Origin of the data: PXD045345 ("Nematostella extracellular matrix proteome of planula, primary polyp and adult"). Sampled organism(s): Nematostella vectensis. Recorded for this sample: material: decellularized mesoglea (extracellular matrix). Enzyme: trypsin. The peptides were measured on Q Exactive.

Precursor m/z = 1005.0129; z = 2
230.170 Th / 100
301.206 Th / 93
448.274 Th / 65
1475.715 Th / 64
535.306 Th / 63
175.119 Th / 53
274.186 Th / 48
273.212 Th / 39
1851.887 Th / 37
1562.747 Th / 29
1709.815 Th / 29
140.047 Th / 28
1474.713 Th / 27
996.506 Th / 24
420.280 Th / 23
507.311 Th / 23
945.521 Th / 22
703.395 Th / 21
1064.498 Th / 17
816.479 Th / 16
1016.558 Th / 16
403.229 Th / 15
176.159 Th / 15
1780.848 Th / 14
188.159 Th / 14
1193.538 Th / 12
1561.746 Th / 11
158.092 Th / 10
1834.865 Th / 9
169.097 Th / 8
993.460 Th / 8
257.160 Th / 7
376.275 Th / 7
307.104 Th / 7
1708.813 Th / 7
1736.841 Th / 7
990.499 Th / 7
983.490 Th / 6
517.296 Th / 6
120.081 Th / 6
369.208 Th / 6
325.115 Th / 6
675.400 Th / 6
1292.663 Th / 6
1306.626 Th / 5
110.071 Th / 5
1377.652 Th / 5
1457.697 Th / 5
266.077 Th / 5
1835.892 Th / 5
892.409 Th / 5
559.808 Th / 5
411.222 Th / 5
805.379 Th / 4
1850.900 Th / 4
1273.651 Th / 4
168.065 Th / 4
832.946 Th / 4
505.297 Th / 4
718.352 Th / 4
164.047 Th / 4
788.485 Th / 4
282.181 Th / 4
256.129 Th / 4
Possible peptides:
1. [+229.1629]-AFSPALEATSSWEEVR (almost certain)
Molecular formula: C87[13C]4H138N21[15N]O29 | Monoisotopic mass: 2008.0105 Da | Bonds covered: 14 of 15 | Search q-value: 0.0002 | From protein: FF domain-containing protein (NEMVEDRAFT_v1g220829, A7T1A4) | Position in protein: 72-87 | Precursor neutral mass: 2008.011 Da | Order not shown by the fragments: W12-E13
Peak labels:
* 120.081 = imm. F
* 158.092 = y1-NH3
* 169.097 = internal PA
* 175.119 = y1
* 230.170 = cleaved tag
* 256.129 = internal SPA
* 257.160 = y2-NH3
* 273.212 = a1
* 274.186 = y2
* 282.181 = internal PAL
* 301.206 = b1
* 403.229 = y3
* 411.222 = internal PALE
* 420.280 = a2
* 448.274 = b2
* 507.311 = a3
* 517.296 = b3-H2O
* 535.306 = b3
* 675.400 = a5
* 703.395 = b5
* 718.352 = y5
* 788.485 = a6
* 805.379 = y6
* 816.479 = b6
* 892.409 = y7
* 945.521 = b7
* 993.460 = y8
* 1016.558 = b8
* 1064.498 = y9
* 1193.538 = y10
* 1273.651 = b11-H2O
* 1306.626 = y11
* 1377.652 = y12
* 1457.697 = y13-NH3
* 1474.713 = y13
* 1561.746 = y14
* 1708.813 = y15